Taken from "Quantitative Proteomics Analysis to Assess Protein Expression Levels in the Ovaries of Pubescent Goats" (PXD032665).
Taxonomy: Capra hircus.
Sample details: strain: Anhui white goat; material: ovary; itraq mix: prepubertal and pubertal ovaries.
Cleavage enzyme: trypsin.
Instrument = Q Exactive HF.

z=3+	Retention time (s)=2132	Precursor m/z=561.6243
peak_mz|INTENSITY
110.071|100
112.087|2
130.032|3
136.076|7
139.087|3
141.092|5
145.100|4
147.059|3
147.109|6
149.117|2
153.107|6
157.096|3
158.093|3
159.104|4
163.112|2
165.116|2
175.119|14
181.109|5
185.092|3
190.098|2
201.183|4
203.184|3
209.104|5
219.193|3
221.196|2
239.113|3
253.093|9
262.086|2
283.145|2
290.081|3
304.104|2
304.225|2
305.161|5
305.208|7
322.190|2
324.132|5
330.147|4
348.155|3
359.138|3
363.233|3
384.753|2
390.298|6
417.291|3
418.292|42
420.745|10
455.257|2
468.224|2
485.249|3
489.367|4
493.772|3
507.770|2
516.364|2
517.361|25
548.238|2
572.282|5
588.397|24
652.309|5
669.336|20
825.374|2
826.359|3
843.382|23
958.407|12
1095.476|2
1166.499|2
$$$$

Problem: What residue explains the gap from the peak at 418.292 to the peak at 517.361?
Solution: The separation is 99.069, consistent with valine (V) at residue mass 99.068.

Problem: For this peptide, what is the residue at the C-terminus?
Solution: R, that is, arginine.

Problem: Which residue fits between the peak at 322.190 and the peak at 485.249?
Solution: The spacing comes out at 163.059. That corresponds to tyrosine (Y), residue mass 163.063.

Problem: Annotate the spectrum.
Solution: 110.071 = H immonium; 418.292 = b1; 517.361 = b2; 588.397 = b3; 843.382 = y6; 669.336 = y5; 175.119 = y1; 958.407 = y7; 420.745 = b5²⁺; 253.093 = internal HD; 136.076 = Y immonium; 390.298 = a1; 181.109 = internal AH-CO; 305.161 = y2-NH3; 572.282 = y4; 209.104 = internal AH; 324.132 = internal AHD; 652.309 = y5-NH3; 489.367 = a2; 330.147 = internal PSY-H2O; 158.093 = y1-NH3; 157.096 = internal PS-CO; 363.233 = b4²⁺; 290.081 = internal DC(pam); 826.359 = y6-NH3; 348.155 = internal PSY; 185.092 = internal PS; 485.249 = y3; 359.138 = internal C(pam)PS; 1095.476 = y8; 507.770 = b6²⁺; 322.190 = y2; 112.087 = R-NH3 immonium; 548.238 = y8²⁺; 468.224 = y3-NH3; 825.374 = y6-H2O; 262.086 = internal DC(pam)-CO; 1166.499 = y9

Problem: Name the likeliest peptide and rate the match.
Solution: (itraq8)-LVAHDC(pam)PSYFR (strong)

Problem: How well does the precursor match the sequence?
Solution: The calculated m/z is 561.6257, so the error is -2.5 ppm.

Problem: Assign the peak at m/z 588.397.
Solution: Peak m/z 588.397 -> b3: the first 3 residues (LVA), charge 1+.